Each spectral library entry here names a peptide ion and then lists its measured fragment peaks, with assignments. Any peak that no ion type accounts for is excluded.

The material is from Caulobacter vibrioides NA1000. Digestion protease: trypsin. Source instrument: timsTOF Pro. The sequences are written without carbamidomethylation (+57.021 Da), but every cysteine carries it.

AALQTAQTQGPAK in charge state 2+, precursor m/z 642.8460
256.164 8 b3
301.149 5 int(QTA)
313.187 19 int(ALQ)
356.227 16 a4
372.224 17 y4
384.218 9 b4
485.271 12 b5
500.279 6 y5
506.261 8 y10-H2O++
515.267 15 y10++
539.276 8 b6-NH3
556.309 5 b6
571.813 33 y11++
601.331 41 y6
634.328 20 precursor-NH3++
667.337 6 b7-NH3
712.366 6 y7-NH3
729.390 45 y7
800.428 78 y8
895.474 5 b9-H2O
901.475 100 y9
970.487 4 b10
1029.528 46 y10
1124.604 44 y11-H2O
1125.574 5 y11-NH3
Posterior probability: 0.99